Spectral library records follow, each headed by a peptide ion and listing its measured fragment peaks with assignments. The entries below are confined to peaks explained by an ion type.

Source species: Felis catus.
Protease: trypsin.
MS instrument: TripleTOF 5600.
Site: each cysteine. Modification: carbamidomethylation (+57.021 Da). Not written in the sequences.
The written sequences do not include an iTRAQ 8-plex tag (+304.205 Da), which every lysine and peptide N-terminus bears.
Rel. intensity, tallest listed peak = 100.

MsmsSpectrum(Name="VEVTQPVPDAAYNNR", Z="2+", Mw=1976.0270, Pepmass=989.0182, peaks={
    1345.63: (54, "y12"),
    1116.56: (74, "y10"),
    1057.61: (29, "b7"),
    1019.50: (53, "y9"),
    980.51: (26, "parent-17^2"),
    920.43: (28, "y8"),
    861.49: (45, "b5"),
    843.48: (25, "b5-18"),
    733.44: (27, "b4"),
    708.33: (85, "y6"),
    632.38: (71, "b3"),
    533.32: (73, "b2"),
    404.28: (100, "b1"),
    376.29: (22, "a1"),
    175.12: (29, "y1")
})
Match probability: 0.99

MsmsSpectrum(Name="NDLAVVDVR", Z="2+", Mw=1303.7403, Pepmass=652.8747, peaks={
    1304.74: (48, "parent"),
    1031.56: (34, "b7"),
    916.52: (4, "b6"),
    886.50: (4, "y8"),
    817.47: (10, "b5"),
    771.47: (15, "y7"),
    718.40: (16, "b4"),
    658.38: (3, "y6"),
    647.37: (9, "b3"),
    534.28: (26, "b2"),
    419.25: (9, "b1"),
    372.19: (2, "y3-17"),
    274.19: (100, "y2"),
    257.16: (6, "y2-17"),
    175.12: (15, "y1"),
    158.09: (3, "y1-17")
})
Match probability: 0.99

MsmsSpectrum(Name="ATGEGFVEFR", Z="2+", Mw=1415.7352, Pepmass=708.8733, peaks={
    1041.52: (29, "y9"),
    940.46: (23, "y8"),
    867.44: (26, "b6"),
    376.25: (70, "b1"),
    322.19: (100, "y2"),
    305.22: (22, "cleaved tag"),
    305.16: (18, "y2-17"),
    175.12: (57, "y1"),
    158.09: (22, "y1-17")
})
Match probability: 0.99